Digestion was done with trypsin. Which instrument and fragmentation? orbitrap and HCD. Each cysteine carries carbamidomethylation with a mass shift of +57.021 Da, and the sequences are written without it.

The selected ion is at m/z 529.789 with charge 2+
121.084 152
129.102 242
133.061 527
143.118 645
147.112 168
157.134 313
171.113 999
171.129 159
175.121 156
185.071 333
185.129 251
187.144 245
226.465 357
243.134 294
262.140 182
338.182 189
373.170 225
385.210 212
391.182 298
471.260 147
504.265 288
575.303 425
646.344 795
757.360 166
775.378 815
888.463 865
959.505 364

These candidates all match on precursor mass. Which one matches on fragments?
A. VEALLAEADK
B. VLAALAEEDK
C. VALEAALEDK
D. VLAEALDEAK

C

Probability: 0.99
Ions assigned:
- 147.11: y1
- 262.14: y2
- 391.18: y3
- 504.27: y4
- 575.30: y5
- 646.34: y6
- 775.38: y7
- 888.46: y8
- 959.51: y9
- 171.11: b2
- 129.10: y1-H2O
- 373.17: y3-H2O
- 143.12: a2
- 157.13: AL-CO internal
- 185.13: AL internal
- 243.13: LE internal
- 385.21: ALEA internal